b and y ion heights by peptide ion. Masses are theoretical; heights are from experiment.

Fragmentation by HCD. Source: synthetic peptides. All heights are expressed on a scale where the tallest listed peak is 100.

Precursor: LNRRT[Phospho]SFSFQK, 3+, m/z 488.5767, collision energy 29
147.113 100% = y1, 228.134 8% = b2, 270.672 17% = b4^2, 275.171 12% = y2,
361.179 53% = b5^2, 384.235 6% = b3, 404.695 8% = b6^2, 478.229 22% = b7^2,
509.272 16% = y4, 521.745 55% = b8^2, 595.279 53% = b9^2, 656.340 16% = y5,
659.309 68% = b10^2, 675.819 8% = y10^2, 743.372 44% = y6

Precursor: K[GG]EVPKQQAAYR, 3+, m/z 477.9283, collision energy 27
175.119 4% = y1, 304.661 1% = y5^2, 338.182 6% = y2, 368.690 6% = y6^2,
372.188 9% = b2, 409.219 16% = y3, 412.735 4% = b6^2, 432.738 9% = y7^2,
471.256 33% = b3, 476.764 4% = b7^2, 480.257 35% = y4, 481.264 100% = y8^2,
512.283 2% = b8^2, 530.799 52% = y9^2, 568.309 3% = b4, 595.320 17% = y10^2,
608.315 29% = y5, 696.404 6% = b5, 736.374 14% = y6, 824.462 2% = b6,
864.469 2% = y7, 961.521 7% = y8

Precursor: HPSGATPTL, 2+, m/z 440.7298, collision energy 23
132.102 41% = y1, 233.150 5% = y2, 235.119 20% = b2, 276.132 2% = b6^2,
324.659 7% = b7^2, 330.202 51% = y3, 375.182 15% = b8^2, 431.250 3% = y4,
450.210 7% = b5, 551.257 100% = b6, 749.358 55% = b8

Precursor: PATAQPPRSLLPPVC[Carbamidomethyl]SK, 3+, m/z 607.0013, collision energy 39
147.113 43% = y1, 169.097 59% = b2, 234.145 42% = y2, 270.145 24% = b3,
341.182 8% = b4, 344.178 4% = y6^2, 394.175 68% = y3, 453.743 5% = b9^2,
469.241 7% = b5, 493.244 4% = y4, 510.285 11% = b10^2, 566.827 18% = b11^2,
590.297 27% = y5, 615.354 8% = b12^2, 627.355 4% = y11^2, 675.882 17% = y12^2,
687.349 100% = y6, 713.414 7% = b14^2, 739.911 2% = y13^2, 775.430 9% = y14^2,
800.433 2% = y7, 825.953 8% = y15^2, 861.472 7% = y16^2, 1000.550 3% = y9,
1019.563 6% = b10, 1132.647 9% = b11, 1253.703 3% = y11, 1350.756 14% = y12

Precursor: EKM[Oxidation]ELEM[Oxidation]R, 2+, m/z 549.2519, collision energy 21
175.119 34% = y1, 258.145 15% = b2, 322.154 30% = y2, 405.180 14% = b3,
451.197 15% = y3, 484.731 60% = y7^2, 564.281 14% = y4, 693.324 47% = y5,
776.349 39% = b6, 840.359 100% = y6

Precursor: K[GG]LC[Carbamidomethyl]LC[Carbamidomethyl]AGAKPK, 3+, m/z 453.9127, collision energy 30
147.113 17% = y1, 244.166 46% = y2, 250.663 15% = y5^2, 258.634 14% = b3^2,
286.182 9% = y6^2, 315.176 5% = b4^2, 356.229 16% = b2, 366.197 13% = y7^2,
372.261 7% = y3, 443.298 9% = y4, 500.319 100% = y5, 502.754 26% = y9^2,
516.260 57% = b3, 559.296 12% = y10^2, 571.356 91% = y6, 629.344 51% = b4,
731.387 42% = y7, 789.375 13% = b5, 844.471 7% = y8, 988.470 4% = b8,
1004.502 4% = y9

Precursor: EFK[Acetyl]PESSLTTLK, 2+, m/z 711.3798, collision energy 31
147.113 2% = y1, 260.197 2% = y2, 361.245 3% = y3, 447.224 22% = b3,
462.292 6% = y4, 488.271 13% = y9^2, 573.324 12% = y10^2, 575.376 2% = y5,
662.408 3% = y6, 749.440 11% = y7, 878.483 6% = y8, 975.536 100% = y9,
1145.641 4% = y10

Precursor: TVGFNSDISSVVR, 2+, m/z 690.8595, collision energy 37
175.119 29% = y1, 201.123 40% = b2, 258.145 25% = b3, 274.187 3% = y2,
373.256 3% = y3, 460.288 9% = y4, 547.320 41% = y5, 660.404 58% = y6,
775.431 27% = y7, 862.463 51% = y8, 976.506 60% = y9, 1123.574 18% = y10,
1180.596 100% = y11

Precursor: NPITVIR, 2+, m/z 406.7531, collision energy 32
175.119 26% = y1, 212.103 4% = b2, 288.203 55% = y2, 325.187 6% = b3,
349.732 11% = y6^2, 387.271 36% = y3, 488.319 100% = y4, 601.403 37% = y5,
698.456 6% = y6

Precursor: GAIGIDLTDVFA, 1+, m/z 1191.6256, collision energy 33
129.066 2% = b2, 237.123 10% = y2, 242.150 15% = b3, 299.171 74% = b4,
336.192 2% = y3, 412.255 35% = b5, 527.282 100% = b6, 552.266 1% = y5,
640.366 26% = b7, 741.414 17% = b8, 856.441 67% = b9, 955.509 20% = b10,
1102.578 4% = b11

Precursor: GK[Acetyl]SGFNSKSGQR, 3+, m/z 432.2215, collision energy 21
228.134 15% = b2, 315.166 3% = b3, 388.704 1% = y7^2, 447.231 3% = y4,
462.238 1% = y8^2, 490.749 12% = y9^2, 534.265 100% = y10^2